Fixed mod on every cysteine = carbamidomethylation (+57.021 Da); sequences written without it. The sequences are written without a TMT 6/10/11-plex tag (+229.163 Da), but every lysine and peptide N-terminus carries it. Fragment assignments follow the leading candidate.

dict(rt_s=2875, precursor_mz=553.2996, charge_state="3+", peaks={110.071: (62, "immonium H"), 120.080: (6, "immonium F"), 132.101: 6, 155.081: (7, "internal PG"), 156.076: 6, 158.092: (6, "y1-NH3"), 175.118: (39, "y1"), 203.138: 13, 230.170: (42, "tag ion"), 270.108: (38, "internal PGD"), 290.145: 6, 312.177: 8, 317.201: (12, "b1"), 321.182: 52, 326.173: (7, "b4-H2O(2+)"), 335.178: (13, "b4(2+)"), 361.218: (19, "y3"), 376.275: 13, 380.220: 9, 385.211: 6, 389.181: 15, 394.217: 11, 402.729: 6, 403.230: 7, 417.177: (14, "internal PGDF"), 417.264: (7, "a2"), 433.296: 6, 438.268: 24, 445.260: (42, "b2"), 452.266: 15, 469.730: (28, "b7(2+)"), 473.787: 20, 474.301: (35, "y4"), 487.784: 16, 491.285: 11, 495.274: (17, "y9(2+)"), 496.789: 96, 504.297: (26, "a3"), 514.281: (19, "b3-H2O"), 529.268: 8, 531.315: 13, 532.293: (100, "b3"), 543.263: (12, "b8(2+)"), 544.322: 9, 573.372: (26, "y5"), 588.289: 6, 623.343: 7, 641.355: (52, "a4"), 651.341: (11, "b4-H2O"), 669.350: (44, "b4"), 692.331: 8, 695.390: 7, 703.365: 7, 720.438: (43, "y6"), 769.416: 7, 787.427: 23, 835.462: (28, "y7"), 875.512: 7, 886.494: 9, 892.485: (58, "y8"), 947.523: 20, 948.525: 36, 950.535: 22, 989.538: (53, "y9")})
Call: SQSHPGDFVLSVR (very high)
Calculated mass: 1656.8787 Da
Precursor mass error: -1.0 ppm
Share of listed intensity explained: 62%
Cleavages seen: 11 of 12
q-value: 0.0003
Precursor neutral mass: 1656.877 Da
Cleavage: one end was not made by the enzyme
Order taken from the database: S11-V12

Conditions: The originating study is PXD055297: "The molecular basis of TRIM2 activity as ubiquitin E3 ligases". The study's record names Homo sapiens and Mus musculus. Experimental condition: method: TMT isobaric labelling, high pH reversed-phase fractionation, nanoLC-MS/MS DDA; fraction: fraction 10. Proteins were proteolysed with trypsin. Tandem mass spectra were obtained by HCD.